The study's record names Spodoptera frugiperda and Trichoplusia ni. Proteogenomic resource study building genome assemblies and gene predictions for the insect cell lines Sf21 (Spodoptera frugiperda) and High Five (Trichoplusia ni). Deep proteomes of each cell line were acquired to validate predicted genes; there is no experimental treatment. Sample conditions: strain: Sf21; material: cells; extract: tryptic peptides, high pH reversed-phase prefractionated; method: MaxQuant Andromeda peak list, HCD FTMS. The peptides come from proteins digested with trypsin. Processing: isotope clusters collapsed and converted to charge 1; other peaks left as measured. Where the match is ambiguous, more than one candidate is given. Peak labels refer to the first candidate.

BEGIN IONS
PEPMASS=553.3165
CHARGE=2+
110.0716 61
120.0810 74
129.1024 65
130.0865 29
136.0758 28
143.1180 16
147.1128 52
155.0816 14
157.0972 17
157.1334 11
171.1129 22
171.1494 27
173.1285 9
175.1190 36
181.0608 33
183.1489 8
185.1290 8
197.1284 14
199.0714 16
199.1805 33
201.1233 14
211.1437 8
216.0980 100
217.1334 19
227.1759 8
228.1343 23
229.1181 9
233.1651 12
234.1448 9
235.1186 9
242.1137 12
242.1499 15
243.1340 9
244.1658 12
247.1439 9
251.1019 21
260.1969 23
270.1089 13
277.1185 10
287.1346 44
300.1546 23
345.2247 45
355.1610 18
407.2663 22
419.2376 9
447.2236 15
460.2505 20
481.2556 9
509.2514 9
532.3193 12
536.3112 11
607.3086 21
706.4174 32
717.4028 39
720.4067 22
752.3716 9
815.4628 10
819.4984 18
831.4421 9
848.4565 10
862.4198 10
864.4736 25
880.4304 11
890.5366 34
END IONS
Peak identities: 147.1128 y1, 260.1969 y2, 407.2663 y3, 536.3112 y4, 706.4174 y6, 819.4984 y7, 890.5366 y8, 216.0980 b2, 287.1346 b3, 129.1024 y1-H2O, 130.0865 y1-NH3, 199.0714 b2-NH3, 270.1089 b3-NH3, 242.1499 internal ALG, 300.1546 internal GLE, 447.2236 internal GLEF, 120.0810 Imm-F
Peptide: SQALGLEFIK
Estimated confidence: confident, 99%
Close rivals: none
PTMs: none
Formula: C51H84N12O15
Theoretical neutral mass: 1104.6179 Da
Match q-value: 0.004
Peptide ends: one end was not made by the enzyme
Residues the ladder does not order: S1-Q2, G5-L6